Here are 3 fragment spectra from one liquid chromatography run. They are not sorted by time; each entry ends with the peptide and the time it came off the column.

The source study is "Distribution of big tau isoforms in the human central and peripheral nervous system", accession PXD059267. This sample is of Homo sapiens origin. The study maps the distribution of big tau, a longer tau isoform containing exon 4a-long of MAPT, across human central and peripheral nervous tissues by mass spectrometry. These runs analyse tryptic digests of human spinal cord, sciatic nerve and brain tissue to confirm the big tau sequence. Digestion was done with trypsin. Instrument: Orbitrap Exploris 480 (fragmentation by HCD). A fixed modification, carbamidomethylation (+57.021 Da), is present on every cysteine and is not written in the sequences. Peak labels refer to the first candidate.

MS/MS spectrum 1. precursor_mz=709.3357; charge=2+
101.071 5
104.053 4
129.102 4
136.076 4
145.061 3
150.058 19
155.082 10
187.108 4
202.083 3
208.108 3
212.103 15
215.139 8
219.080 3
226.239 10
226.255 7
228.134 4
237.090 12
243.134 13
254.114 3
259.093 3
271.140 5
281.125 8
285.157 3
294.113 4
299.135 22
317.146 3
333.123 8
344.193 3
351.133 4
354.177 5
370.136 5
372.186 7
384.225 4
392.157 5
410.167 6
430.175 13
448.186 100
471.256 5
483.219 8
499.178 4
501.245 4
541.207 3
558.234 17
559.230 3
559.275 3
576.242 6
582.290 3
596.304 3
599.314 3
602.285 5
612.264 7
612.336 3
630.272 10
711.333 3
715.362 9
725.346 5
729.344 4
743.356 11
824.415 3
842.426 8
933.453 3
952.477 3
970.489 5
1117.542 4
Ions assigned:
imm. Q	101.071
imm. M	104.053
SG internal	145.061
y(1)	150.058
PG internal	155.082
SGG internal	202.083
PGG internal	212.103
a(2)	215.139
y(2)-H2O	219.080
VQ internal	228.134
y(2)	237.090
b(2)	243.134
EE internal	259.093
GGGL internal	285.157
y(3)	294.113
PGGS internal	299.135
y(4)-H2O	333.123
y(4)	351.133
y(5)-H2O	430.175
y(5)	448.186
y(6)-H2O	558.234
y(6)	576.242
b(7)-H2O	612.264
b(7)	630.272
a(8)	715.362
b(8)-H2O	725.346
b(8)	743.356
b(9)-H2O	824.415
b(9)	842.426
b(10)-H2O	952.477
b(10)	970.489
Proposed peptide: LEESGGGLVQPGGSM
How sure: near certain
Elution time: 33.9 minutes

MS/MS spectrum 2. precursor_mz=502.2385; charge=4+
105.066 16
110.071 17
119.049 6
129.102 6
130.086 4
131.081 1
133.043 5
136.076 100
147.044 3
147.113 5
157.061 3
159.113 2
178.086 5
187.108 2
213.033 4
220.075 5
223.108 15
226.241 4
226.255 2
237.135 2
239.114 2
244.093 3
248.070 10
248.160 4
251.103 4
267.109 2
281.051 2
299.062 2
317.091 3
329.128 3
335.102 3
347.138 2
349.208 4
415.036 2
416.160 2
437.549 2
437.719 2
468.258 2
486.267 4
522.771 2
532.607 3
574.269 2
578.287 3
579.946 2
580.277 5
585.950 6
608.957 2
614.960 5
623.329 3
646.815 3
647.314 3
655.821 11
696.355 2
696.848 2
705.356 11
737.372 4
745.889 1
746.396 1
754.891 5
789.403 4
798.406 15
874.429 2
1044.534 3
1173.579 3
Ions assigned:
imm. H	110.071
y(1)-H2O	129.102
y(1)-NH3	130.086
imm. C(cam)	133.043
imm. Y	136.076
y(1)	147.113
SV-CO internal	159.113
SV internal	187.108
SC-CO internal	220.075
a(2)	223.108
VH internal	237.135
HT internal	239.114
SC internal	248.070
y(2)	248.160
b(2)	251.103
HE internal	267.109
SCS-H2O internal	317.091
CSV-H2O internal	329.128
SCS internal	335.102
CSV internal	347.138
y(3)	349.208
y(11) 3+	437.549
y(7) 2+	437.719
y(4)-H2O	468.258
y(4)	486.267
y(9) 2+	522.771
y(14) 3+	532.607
y(10)-H2O 2+	578.287
y(15) 3+	585.950
y(16) 3+	614.960
y(5)	623.329
y(11)-H2O 2+	646.815
y(11)-NH3 2+	647.314
y(11) 2+	655.821
y(12)-H2O 2+	696.355
y(12)-NH3 2+	696.848
y(12) 2+	705.356
y(6)	737.372
y(13)-H2O 2+	745.889
y(13)-H2O 2+ 13C	746.396
y(13) 2+	754.891
y(14)-H2O 2+	789.403
y(14) 2+	798.406
y(7)	874.429
y(9)	1044.534
y(10)	1173.579
Proposed peptide: YSCSVVHEGLHNHHTTK
How sure: near certain
Elution time: 14.5 minutes

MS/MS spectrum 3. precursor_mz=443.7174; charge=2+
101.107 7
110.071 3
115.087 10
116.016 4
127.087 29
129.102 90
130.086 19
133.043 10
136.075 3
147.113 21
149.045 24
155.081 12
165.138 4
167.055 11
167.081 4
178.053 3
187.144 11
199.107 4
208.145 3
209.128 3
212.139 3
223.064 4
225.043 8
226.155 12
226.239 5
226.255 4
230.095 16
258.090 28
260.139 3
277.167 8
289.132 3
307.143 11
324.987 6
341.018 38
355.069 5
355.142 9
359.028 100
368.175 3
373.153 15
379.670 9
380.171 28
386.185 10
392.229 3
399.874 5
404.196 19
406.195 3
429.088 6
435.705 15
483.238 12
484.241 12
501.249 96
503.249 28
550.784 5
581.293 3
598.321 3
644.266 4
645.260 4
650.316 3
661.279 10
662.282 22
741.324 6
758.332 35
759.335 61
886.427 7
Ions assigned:
a(1)	101.107
y(1)-H2O	129.102
y(1)-NH3	130.086
imm. C(cam)	133.043
y(1)	147.113
b(2)-H2O	208.145
b(2)-NH3	209.128
b(2)	226.155
y(2)-H2O	289.132
y(2)	307.143
PCP internal	355.142
b(3)-H2O	368.175
y(6) 2+	379.670
b(3)	386.185
y(3)	404.196
b(4)	483.238
y(4)	501.249
y(5)	661.279
y(6)	758.332
prec	886.427
Proposed peptide: KPCPPCK
How sure: near certain
Elution time: 18.2 minutes